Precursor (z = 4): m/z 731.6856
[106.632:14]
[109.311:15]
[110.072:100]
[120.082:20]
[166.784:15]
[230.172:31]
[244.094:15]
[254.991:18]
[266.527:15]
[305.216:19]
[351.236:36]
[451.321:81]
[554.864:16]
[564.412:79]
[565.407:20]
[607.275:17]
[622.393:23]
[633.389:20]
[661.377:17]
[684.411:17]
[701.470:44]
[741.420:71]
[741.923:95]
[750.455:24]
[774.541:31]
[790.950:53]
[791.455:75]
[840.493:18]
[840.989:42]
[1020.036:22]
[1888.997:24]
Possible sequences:
1) [TMTpro]-VK[TMTpro]NWETDVVLTDTLHLK[TMTpro]: fairly confident
Modified residues: a TMTpro tag on the N-terminus, a TMTpro tag on K2 and a TMTpro tag on K17
Calculated mass: 2922.7000 Da
Precursor error: +4.5 ppm
Neutral mass: 2922.713 Da
Peak annotations:
imm(H): 110.072
cleaved tag: 305.216
y3^2: 351.236
y1: 451.321
y2: 564.412
b5^2: 633.389
y3: 701.470
b7^2: 741.420
b7^2 13C: 741.923
b8^2: 790.950
b8^2 13C: 791.455
b9^2: 840.493

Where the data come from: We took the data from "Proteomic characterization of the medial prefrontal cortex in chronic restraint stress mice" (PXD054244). The sample originates from Mus musculus. The peptides come from proteins digested with trypsin. Data were collected on Orbitrap Fusion Lumos.